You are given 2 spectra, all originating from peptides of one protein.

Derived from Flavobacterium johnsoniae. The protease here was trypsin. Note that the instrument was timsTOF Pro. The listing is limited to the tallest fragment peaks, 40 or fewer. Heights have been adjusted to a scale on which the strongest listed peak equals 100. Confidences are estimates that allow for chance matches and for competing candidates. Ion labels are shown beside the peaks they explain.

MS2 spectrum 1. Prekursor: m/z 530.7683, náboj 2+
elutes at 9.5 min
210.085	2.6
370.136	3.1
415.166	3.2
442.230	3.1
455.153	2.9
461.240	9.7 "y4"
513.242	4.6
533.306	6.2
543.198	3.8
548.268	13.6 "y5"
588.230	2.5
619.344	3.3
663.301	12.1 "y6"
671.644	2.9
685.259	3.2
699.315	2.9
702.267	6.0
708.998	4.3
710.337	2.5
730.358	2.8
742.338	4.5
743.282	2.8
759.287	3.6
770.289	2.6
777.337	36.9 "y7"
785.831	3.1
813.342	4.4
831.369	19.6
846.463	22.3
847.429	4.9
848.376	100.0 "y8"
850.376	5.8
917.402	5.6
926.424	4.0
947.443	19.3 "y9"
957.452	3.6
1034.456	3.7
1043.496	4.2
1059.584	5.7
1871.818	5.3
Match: LVANDSAENK
Estimated probability: 0.99

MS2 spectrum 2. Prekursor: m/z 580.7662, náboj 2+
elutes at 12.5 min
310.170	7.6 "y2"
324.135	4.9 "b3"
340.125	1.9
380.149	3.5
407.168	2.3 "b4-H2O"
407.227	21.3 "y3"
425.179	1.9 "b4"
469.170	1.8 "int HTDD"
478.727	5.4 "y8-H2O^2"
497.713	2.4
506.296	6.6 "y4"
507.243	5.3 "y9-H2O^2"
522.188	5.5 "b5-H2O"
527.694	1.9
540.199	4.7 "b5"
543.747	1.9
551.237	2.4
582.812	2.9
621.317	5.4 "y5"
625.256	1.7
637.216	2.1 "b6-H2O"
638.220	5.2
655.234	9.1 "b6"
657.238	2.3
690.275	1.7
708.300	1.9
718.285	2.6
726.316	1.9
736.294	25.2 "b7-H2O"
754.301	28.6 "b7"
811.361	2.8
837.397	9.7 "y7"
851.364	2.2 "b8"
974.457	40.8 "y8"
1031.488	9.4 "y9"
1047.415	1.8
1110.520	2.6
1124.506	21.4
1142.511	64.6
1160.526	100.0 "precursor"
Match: EGHTDDVPYK
Estimated probability: 0.99

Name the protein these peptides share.
Chemotaxis protein MotB (SAMN05444388_11065, A0A1M5SNU0).

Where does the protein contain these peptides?
EGHTDDVPYK (184-193), LVANDSAENK (238-247).

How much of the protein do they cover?
Covered residues: 20/277 (7%).